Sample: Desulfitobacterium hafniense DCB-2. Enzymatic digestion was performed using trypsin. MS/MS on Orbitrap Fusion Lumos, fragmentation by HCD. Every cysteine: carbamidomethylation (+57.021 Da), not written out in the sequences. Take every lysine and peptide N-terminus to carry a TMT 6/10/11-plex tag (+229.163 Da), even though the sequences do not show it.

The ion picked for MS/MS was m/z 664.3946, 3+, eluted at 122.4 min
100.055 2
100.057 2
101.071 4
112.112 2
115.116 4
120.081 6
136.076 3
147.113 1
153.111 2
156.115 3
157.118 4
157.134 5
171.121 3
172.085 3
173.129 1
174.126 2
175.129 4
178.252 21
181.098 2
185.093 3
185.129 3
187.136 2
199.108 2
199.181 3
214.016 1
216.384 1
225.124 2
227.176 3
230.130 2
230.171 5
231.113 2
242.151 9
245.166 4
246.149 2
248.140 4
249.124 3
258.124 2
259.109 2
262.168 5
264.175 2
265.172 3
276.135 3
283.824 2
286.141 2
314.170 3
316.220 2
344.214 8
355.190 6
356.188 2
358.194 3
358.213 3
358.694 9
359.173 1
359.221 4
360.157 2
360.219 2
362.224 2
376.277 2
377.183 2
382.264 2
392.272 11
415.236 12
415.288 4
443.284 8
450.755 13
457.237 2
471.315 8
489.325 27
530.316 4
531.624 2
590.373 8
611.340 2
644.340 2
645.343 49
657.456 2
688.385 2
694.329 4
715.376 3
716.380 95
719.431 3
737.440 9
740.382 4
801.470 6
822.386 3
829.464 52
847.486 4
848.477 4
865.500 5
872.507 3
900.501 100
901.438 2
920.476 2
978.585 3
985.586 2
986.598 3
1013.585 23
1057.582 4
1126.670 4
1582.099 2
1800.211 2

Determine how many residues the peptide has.
A total of 14 residues.

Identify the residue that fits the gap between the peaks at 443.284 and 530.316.
The gap comes to 87.032. The residue that fits is serine (S), residue mass 87.032.

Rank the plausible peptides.
NVSDALAILQFTP(ox)K (confidence 0.90)

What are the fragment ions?
Q immonium at 101.071, F immonium at 120.081, internal AL-CO at 157.134, internal AL at 185.129, internal IL-CO at 199.181, internal IL at 227.176, tag ion at 230.171, internal FT-H2O at 231.113, internal LQ at 242.151, y2²⁺ at 245.166, internal QF-CO at 248.140, internal FT at 249.124, internal QF at 276.135, a1 at 316.220, b1 at 344.214, internal QFT-H2O at 359.173, y4-H2O²⁺ at 360.219, y1 at 376.277, internal QFT at 377.183, a2 at 415.288, b2 at 443.284, y2-H2O at 471.315, y2 at 489.325, b3 at 530.316, y3 at 590.373, b4 at 645.343, a5 at 688.385, b5 at 716.380, y4-H2O at 719.431, y4 at 737.440, a6 at 801.470, b6 at 829.464, y5-H2O at 847.486, y5-NH3 at 848.477, y5 at 865.500, a7 at 872.507, b7 at 900.501, y6 at 978.585, a8 at 985.586, b8 at 1013.585, b9 at 1126.670